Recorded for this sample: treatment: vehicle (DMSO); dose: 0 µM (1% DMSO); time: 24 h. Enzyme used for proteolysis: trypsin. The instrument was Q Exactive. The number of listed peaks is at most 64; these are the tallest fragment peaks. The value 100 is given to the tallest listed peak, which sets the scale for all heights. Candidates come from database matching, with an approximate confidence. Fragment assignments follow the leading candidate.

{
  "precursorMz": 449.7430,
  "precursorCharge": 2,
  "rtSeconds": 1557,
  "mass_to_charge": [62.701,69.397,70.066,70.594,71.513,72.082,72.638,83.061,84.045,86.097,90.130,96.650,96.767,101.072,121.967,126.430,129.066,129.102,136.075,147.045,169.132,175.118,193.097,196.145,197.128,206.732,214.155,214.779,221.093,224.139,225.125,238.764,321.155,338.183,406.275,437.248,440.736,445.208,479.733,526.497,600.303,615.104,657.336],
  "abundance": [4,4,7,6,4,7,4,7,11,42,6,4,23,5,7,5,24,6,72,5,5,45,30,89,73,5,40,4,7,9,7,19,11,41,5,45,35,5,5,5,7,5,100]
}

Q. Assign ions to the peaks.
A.
| m/z | ion |
|---|---|
| 657.336 | y5 |
| 136.075 | imm. Y |
| 175.118 | y1 |
| 437.248 | y3 |
| 86.097 | imm. L/I |
| 338.183 | y2 |
| 214.155 | a2 |
| 440.736 | precursor-H2O^2 |
| 193.097 | internal-GY-CO |
| 321.155 | y2-NH3 |
| 84.045 | imm. Q-NH3 |
| 224.139 | b2-H2O |
| 72.082 | imm. V |
| 600.303 | y4 |
| 225.125 | b2-NH3 |
| 221.093 | internal-GY |
| 101.072 | a1 |
| 445.208 | b4-NH3 |

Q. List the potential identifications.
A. QIGYVYR (confidence 0.99)

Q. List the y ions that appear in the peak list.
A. y1, y2, y3, y4 and y5.

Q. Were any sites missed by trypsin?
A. No site was missed.

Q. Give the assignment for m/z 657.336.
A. The peak at m/z 657.336 comes from y5, that is, the last 5 residues (GYVYR), charge 1+.